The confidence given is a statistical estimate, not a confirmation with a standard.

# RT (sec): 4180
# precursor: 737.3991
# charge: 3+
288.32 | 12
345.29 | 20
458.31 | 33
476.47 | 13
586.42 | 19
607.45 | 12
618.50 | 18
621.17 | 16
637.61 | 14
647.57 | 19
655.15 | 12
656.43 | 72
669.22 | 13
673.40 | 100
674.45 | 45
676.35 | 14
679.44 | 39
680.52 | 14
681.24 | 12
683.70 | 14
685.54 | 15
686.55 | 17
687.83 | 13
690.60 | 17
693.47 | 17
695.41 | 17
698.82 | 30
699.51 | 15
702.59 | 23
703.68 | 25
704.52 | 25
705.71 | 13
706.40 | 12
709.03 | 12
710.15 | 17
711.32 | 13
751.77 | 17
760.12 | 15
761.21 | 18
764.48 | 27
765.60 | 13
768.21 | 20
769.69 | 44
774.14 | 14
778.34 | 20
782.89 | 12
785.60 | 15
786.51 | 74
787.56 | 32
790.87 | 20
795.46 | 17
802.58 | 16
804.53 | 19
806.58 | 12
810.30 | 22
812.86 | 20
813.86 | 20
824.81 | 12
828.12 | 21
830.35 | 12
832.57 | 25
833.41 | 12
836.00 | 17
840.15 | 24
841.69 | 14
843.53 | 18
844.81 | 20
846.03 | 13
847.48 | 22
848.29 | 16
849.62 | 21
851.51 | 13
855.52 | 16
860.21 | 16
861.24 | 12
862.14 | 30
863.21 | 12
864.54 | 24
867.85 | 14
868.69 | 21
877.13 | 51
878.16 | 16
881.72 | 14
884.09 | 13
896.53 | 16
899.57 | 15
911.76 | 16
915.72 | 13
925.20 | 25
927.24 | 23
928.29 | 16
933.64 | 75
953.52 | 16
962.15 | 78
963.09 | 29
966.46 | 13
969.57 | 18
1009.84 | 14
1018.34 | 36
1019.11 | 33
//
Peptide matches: {"FSIKSNYELNDILSQLGIR": "99%"}
Modified residues: none
Molecular formula: C99H160N26O31
Calculated mass: 2209.1743 Da
Precursor mass error: +0.5 ppm
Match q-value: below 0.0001
Ion assignments: [(288.32, "y2"), (345.29, "y3"), (458.31, "y4"), (586.42, "y5"), (656.43, "b11^2"), (673.40, "y6"), (674.45, "y6 13C"), (769.69, "b13^2"), (786.51, "y7"), (787.56, "y7 13C"), (877.13, "b15^2"), (899.57, "y8"), (933.64, "b16^2"), (962.15, "b17^2"), (969.57, "b8"), (1018.34, "b18^2")]

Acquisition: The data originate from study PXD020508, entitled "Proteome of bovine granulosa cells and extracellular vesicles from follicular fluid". The specimen is from Bos taurus. Sample conditions: material: granulosa cells; setting: small antral follicles 3-6 mm; extract: SDS-PAGE 10 bands, in-gel trypsin digest. Protein cleavage by trypsin. MS/MS acquired on LTQ Orbitrap Velos. The fragment scans are low resolution (about ±0.5 m/z).